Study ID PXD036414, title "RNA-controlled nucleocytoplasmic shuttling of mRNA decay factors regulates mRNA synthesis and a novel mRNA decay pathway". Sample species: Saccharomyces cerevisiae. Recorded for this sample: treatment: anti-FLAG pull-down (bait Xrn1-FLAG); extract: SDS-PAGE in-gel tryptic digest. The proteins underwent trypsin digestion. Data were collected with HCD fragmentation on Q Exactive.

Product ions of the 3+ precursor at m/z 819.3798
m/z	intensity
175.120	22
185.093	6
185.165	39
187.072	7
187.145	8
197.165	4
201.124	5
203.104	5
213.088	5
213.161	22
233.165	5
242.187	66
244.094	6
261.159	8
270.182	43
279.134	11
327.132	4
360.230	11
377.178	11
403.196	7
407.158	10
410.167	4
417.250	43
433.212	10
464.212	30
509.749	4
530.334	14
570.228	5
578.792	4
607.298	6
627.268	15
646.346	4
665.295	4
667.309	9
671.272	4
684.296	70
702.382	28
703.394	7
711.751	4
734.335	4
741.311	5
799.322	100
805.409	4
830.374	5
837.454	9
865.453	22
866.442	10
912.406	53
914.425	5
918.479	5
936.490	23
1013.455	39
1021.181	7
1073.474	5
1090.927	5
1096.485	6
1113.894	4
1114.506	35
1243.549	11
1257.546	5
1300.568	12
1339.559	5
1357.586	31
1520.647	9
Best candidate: [Carbamidomethyl]-VIFLGDYAYGGETTIDGYSSDR
Assignment confidence: fair
Next best: none in contention
Measured neutral mass: 2455.118 Da
Labelled peaks: y1 175.120 | y3 377.178 | y4 464.212 | y5 627.268 | y6 684.296 | y7 799.322 | y8 912.406 | y9 1013.455 | y10 1114.506 | y11 1243.549 | y12 1300.568 | y13 1357.586 | y14 1520.647 | b2 270.182 | b3 417.250 | b4 530.334 | b6 702.382 | b7 865.453 | b8 936.490 | y10-H2O 1096.485 | b8-H2O 918.479 | a2 242.187 | a7 837.454 | int(TT-H2O) 185.093 | int(GE) 187.072 | int(TT) 203.104 | int(IF-CO) 233.165 | int(GGE) 244.094 | int(IF) 261.159 | int(GDYA) 407.158 | int(FLGD) 433.212